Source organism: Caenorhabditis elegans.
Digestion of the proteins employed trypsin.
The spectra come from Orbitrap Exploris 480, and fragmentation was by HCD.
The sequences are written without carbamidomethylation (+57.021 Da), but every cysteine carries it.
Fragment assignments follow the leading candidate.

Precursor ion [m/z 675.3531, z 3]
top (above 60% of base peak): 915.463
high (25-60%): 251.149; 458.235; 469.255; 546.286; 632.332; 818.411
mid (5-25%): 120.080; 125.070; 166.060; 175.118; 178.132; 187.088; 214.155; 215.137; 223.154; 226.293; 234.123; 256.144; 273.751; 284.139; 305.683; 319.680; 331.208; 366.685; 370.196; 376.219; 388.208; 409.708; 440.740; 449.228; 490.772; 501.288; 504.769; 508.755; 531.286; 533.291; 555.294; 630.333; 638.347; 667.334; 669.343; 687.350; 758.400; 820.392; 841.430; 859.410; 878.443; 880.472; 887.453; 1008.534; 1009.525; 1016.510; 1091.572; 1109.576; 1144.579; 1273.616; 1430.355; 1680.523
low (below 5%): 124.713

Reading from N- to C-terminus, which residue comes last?
Arginine [R].

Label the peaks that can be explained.
y1 (175.118), y3 (331.208), y5 (531.286), y6 (632.332), y7 (818.411), y7(2+) (409.708), y8 (915.463), y8(2+) (458.235), y9 (1016.510), y9(2+) (508.755), y11 (1144.579), y12 (1273.616), y16(2+) (887.453), b2 (251.149), b3 (388.208), b4 (501.288), b5 (638.347), b5(2+) (319.680), b6(2+) (376.219), b7 (880.472), b7(2+) (440.740), b8(2+) (469.255), b9 (1008.534), b9(2+) (504.769), b10 (1109.576), b10(2+) (555.294), y8-H2O(2+) (449.228), y16-H2O(2+) (878.443), b3-H2O (370.196), b10-H2O (1091.572), b10-H2O(2+) (546.286), a2 (223.154), precursor-H2O(3+) (669.343), int PW-CO (256.144), int PW (284.139)

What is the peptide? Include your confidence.
LHHLHLEGATPWTAEGVR
Probability: 99%
Not ruled out: none close